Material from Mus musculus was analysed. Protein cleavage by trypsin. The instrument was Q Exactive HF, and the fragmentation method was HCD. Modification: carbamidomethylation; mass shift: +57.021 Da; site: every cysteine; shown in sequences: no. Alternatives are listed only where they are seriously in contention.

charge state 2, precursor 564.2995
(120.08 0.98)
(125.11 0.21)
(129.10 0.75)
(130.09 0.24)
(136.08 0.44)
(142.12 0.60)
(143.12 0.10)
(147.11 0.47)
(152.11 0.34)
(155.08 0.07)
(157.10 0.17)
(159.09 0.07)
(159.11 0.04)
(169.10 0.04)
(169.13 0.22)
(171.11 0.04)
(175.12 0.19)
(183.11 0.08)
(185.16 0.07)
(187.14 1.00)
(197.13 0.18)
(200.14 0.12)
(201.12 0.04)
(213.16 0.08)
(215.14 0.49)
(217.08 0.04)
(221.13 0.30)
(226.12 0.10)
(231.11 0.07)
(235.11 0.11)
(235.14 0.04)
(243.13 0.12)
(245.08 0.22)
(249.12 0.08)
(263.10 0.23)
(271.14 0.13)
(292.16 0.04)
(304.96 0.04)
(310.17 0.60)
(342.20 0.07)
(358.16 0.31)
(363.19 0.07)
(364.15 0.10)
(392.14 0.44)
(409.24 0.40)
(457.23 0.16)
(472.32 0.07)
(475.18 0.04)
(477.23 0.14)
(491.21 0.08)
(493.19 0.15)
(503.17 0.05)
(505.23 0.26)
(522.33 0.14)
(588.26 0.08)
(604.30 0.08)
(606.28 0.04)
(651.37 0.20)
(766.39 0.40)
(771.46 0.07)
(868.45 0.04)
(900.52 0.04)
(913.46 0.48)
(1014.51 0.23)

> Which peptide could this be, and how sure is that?
- LTFDEIVYK: 99%

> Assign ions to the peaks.
a2 at 187.14 | imm. F at 120.08 | y1-H2O at 129.10 | y2 at 310.17 | b2 at 215.14 | y7 at 913.46 | y1 at 147.11 | internal-FDE at 392.14 | imm. Y at 136.08 | y3 at 409.24 | y6 at 766.39 | internal-DEI at 358.16 | internal-TF-CO at 221.13 | internal-FDEI at 505.23 | y1-NH3 at 130.09 | y8 at 1014.51 | internal-FD at 263.10 | internal-DE at 245.08 | y5 at 651.37 | b2-H2O at 197.13 | internal-DEIV at 457.23 | internal-TFDE at 493.19 | y4 at 522.33 | b4 at 477.23 | internal-EI at 243.13 | internal-FD-CO at 235.11 | internal-TFD at 364.15 | internal-IV at 213.16 | b5-H2O at 588.26 | internal-TF at 249.12 | internal-TF-H2O at 231.11 | internal-EIV at 342.20 | internal-IV-CO at 185.16 | b5 at 606.28 | internal-DE-CO at 217.08 | y2-H2O at 292.16

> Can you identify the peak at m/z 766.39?
The ion at m/z 766.39 is y6, corresponding to the last 6 residues (DEIVYK), charge 1+.